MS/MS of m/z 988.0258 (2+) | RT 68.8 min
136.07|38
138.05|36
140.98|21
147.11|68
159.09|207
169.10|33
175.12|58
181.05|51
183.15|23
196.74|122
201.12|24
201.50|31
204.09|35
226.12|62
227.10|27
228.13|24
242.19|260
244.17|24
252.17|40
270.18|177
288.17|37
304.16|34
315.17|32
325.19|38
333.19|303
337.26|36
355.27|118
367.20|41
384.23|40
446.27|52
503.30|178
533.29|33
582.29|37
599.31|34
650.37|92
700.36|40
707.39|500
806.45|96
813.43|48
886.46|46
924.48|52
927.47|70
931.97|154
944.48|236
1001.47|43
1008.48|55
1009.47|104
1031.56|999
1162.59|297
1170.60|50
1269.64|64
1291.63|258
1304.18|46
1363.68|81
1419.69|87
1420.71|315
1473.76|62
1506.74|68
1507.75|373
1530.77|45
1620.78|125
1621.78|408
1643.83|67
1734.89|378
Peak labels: y_1 at 147.11 | immonium W at 159.09 | int(PQ) at 226.12 | int(LN) at 228.13 | b_2 at 242.19 | int(LNS) at 315.17 | int(PQV) at 325.19 | y_2 at 333.19 | b_3-18 at 337.26 | b_3 at 355.27 | y_3 at 446.27 | y_4 at 503.30 | y_5 at 650.37 | y_6 at 707.39 | y_7 at 806.45 | b_8 at 813.43 | b_9-17 at 927.47 | b_9 at 944.48 | y_9 at 1031.56 | y_10 at 1162.59 | y_11 at 1291.63 | y_13 at 1419.69 | y_14 at 1506.74 | y_15 at 1620.78
Suggested sequence: IKLNSGAEMPQVGFGLWK (near certain, 99%)
Mods: none | Backbone bonds with an ion: 14 of 17 | Protein match: NADP-dependent oxidoreductase domain-containing protein (SMACR_04649, A0A8S8ZGR5) | Organism: Sordaria macrospora | Measured neutral mass: 1974.037 Da | Cleavage: one end was not made by the enzyme

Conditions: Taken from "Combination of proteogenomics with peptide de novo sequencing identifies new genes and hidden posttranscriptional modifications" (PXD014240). The sample was prepared from Sordaria macrospora. enzyme=trypsin.